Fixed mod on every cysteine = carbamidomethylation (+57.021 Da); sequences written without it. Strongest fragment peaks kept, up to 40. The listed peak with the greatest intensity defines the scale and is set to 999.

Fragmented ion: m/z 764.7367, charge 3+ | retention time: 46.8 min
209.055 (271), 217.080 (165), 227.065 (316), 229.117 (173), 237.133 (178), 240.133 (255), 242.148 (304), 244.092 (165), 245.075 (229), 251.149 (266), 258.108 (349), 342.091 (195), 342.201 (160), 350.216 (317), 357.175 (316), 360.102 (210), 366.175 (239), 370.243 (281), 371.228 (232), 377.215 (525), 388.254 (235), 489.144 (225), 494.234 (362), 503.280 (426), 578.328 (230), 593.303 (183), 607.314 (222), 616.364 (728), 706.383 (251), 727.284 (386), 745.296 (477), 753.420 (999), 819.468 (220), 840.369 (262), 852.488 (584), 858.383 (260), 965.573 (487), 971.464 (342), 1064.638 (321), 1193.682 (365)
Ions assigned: y3 388.254, y4 503.280, y5 616.364, y6 753.420, y6++ 377.215, y7 852.488, y8 965.573, y9 1064.638, y10 1193.682, b2 245.075, b3 360.102, b4 489.144, b6 745.296, b7 858.383, b8 971.464, y3-H2O 370.243, y3-NH3 371.228, b2-H2O 227.065, b3-H2O 342.091, b6-H2O 727.284, b7-H2O 840.369, a2 217.080, int. EV 229.117, int. VH 237.133, int. QL 242.148, int. DQ 244.092, int. HL 251.149, int. QE 258.108, int. EVL 342.201, int. LVH 350.216, int. QEV 357.175, int. HLD 366.175, int. HLDQ 494.234
Candidate sequences:
- (ac)-DSDEKQLLQEVLVHLDQLK - high, 90%
Formula: C100H166N26O35
Precursor error: -5.5 ppm
Share of listed intensity explained: 87%
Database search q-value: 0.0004
Species: Flavobacterium johnsoniae
Precursor neutral mass: 2291.188 Da
Order not fixed by the main ion series: D1-S2, K5-Q6, Q17-K19

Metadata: Organism: Flavobacterium johnsoniae UW101. The sample: strain: UW101; material: soluble fraction; extract: SDS-PAGE gel bands, trypsin digest. The protease here was trypsin. Recorded on Orbitrap Fusion Lumos.